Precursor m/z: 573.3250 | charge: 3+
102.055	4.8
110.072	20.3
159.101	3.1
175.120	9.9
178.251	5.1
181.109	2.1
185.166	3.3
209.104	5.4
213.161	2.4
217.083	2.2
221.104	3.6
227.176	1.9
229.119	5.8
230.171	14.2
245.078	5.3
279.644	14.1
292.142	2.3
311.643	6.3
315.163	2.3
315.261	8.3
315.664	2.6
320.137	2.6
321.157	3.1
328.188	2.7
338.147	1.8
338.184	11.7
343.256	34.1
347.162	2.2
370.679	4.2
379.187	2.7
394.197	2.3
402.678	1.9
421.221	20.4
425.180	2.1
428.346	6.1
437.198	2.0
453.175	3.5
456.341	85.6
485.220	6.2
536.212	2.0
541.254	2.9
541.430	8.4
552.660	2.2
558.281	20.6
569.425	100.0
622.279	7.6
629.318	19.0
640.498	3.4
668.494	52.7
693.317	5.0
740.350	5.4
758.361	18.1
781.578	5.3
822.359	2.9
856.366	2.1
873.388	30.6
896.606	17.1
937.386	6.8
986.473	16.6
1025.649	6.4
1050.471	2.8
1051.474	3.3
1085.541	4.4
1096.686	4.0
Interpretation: [+229.1629]-LLIVLDEAHM[+15.9949]YR
Estimated confidence: high
Lower-ranked matches: n/a
PTMs: a TMT 6/10/11-plex tag on the N-terminus and oxidation on M10 | Formula: C75[13C]4H129N18[15N]O21S | Share of listed intensity explained: 93% | Bonds covered: 11 of 11 | From protein: DEAD/DEAH box helicase domain protein (Dhaf_0631, B8FV51) | Position in protein: 332-343 | Species: Desulfitobacterium hafniense | Measured neutral mass: 1716.953 Da | Stretches of unproven order: none
Interpreted peaks: E immonium 102.055 | H immonium 110.072 | y1 175.120 | int. AH-CO 181.109 | int. IV-CO 185.166 | int. AH 209.104 | int. IV 213.161 | int. DE-CO 217.083 | int. LI 227.176 | int. LD 229.119 | whole tag 230.171 | int. DE 245.078 | y4-CH4SO++ 279.644 | y4++ 311.643 | y5-CH4SO++ 315.163 | a1 315.261 | int. EAH-H2O 320.137 | y2-NH3 321.157 | int. VLD 328.188 | int. EAH 338.147 | y2 338.184 | b1 343.256 | y5++ 347.162 | y6-H2O++ 402.678 | y3-CH4SO 421.221 | a2 428.346 | int. DEAH 453.175 | b2 456.341 | y3 485.220 | a3 541.430 | y4-CH4SO 558.281 | b3 569.425 | y4 622.279 | y5-CH4SO 629.318 | a4 640.498 | b4 668.494 | y5 693.317 | y6-CH4SO 758.361 | b5 781.578 | y6 822.359 | y7-CH4SO 873.388 | b6 896.606 | y7 937.386 | y8-CH4SO 986.473 | b7 1025.649 | y8 1050.471 | y8 isotope 1051.474 | y9-CH4SO 1085.541 | b8 1096.686

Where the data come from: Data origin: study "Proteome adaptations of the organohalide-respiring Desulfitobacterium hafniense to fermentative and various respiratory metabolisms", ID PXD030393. Sample species: Desulfitobacterium hafniense DCB-2. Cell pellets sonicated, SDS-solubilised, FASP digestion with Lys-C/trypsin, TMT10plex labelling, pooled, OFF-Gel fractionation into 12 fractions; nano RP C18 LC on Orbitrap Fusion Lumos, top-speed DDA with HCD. Sample details: strain: DCB-2; material: cells; extract: OFF-Gel peptide fraction; fraction: 05. Protease: trypsin. Spectra were acquired by HCD fragmentation; the instrument was Orbitrap Fusion Lumos.